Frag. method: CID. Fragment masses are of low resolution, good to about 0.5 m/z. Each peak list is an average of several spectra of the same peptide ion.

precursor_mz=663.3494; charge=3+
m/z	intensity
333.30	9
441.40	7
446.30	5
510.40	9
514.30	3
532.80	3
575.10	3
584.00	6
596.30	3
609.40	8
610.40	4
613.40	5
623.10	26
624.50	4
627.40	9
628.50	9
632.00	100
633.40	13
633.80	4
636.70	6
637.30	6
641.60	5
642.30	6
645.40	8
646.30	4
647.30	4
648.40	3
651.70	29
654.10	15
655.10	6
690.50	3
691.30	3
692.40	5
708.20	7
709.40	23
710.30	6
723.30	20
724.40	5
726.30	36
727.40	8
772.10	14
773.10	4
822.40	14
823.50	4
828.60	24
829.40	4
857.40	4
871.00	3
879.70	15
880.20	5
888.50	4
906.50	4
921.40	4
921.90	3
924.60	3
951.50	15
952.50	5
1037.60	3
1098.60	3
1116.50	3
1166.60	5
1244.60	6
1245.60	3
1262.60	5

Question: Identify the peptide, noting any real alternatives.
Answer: VIDNNGIPTIEVNYLGEK
Est. probability: 99%

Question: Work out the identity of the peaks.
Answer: y(3) (333.30), y(4) (446.30), b(10)-H2O²⁺ (510.40), y(9)²⁺ (532.80), b(6)-NH3 (596.30), y(5) (609.40), y(5) M+1 (610.40), b(6) (613.40), y(11)-H2O²⁺ (623.10), y(11)²⁺ (632.00), b(12)²⁺ (633.40), b(13)²⁺ (690.50), b(7)-NH3 (709.40), b(7)-NH3 M+1 (710.30), y(6) (723.30), y(6) M+1 (724.40), b(7) (726.30), b(7) M+1 (727.40), b(14)²⁺ (772.10), y(7) (822.40), b(15)²⁺ (828.60), y(16)-H2O²⁺ (879.70), y(16)²⁺ (888.50), b(9)-H2O (906.50), b(9) (924.60), y(8) (951.50), y(8) M+1 (952.50), b(10) (1037.60), b(11) (1166.60), y(11) (1262.60)

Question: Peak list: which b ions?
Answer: b6, b7, b9, b10, b11, b12, b13, b14 and b15.